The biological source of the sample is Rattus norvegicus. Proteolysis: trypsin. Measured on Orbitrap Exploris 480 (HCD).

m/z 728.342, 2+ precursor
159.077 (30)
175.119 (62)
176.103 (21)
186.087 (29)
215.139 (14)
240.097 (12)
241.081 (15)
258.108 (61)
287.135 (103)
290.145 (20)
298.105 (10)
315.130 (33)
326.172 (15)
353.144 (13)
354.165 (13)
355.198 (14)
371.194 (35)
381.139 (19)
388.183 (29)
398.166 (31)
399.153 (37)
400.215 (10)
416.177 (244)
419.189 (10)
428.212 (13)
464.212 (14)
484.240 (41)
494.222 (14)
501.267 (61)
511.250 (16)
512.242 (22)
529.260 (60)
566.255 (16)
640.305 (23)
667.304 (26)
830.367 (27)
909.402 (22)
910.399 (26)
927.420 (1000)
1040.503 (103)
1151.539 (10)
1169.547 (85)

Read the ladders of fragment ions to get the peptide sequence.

A precursor at m/z 728.342 with charge 2+ means a neutral mass of 1454.669 Da.

The y ions, taken from the C-terminus, build up from water plus a proton (19.018):
y1 175.119: +156.101 = R
y2 290.145: +115.026 = D
y3 419.189: +129.044 = E
y4 566.255: +147.066 = F
y5 667.304: +101.049 = T
y6 830.367: +163.063 = Y
y7 927.420: +97.053 = P
y8 1040.503: +113.083 = L/I
y9 1169.547: +129.044 = E
Subtracting the last y ion from MH+: 286.13 = a gap, not read here

Series: b; read from: N-terminus; start: a proton (1.007):
b2 159.077: +158.070 = a gap, perhaps A + S, or G + T
b3 287.135: +128.058 = Q
b4 416.177: +129.042 = E
b5 529.260: +113.083 = L/I

So far the sequence reads <gap 158.070>QELPYTFEDR, with masses in place of the unread parts. L = Leu or Ile.

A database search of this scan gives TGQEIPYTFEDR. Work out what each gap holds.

TG accounts for the 158.070 gap (calc. 158.069).
Whole peptide: calculated 1454.668 Da, measured 1454.669.

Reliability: 99%
Peaks accounted for:
| m/z | ion |
|---|---|
| 159.077 | b2 |
| 175.119 | y1 |
| 186.087 | internal GQ |
| 240.097 | internal QE-H2O |
| 258.108 | internal QE |
| 287.135 | b3 |
| 290.145 | y2 |
| 315.130 | internal GQE |
| 371.194 | internal QEI |
| 388.183 | a4 |
| 398.166 | b4-H2O |
| 399.153 | b4-NH3 |
| 416.177 | b4 |
| 419.189 | y3 |
| 428.212 | internal GQEI |
| 464.212 | y7^2+ |
| 501.267 | a5 |
| 511.250 | b5-H2O |
| 529.260 | b5 |
| 566.255 | y4 |
| 640.305 | y10-H2O^2+ |
| 667.304 | y5 |
| 830.367 | y6 |
| 909.402 | y7-H2O |
| 910.399 | y7-NH3 |
| 927.420 | y7 |
| 1040.503 | y8 |
| 1151.539 | y9-H2O |
| 1169.547 | y9 |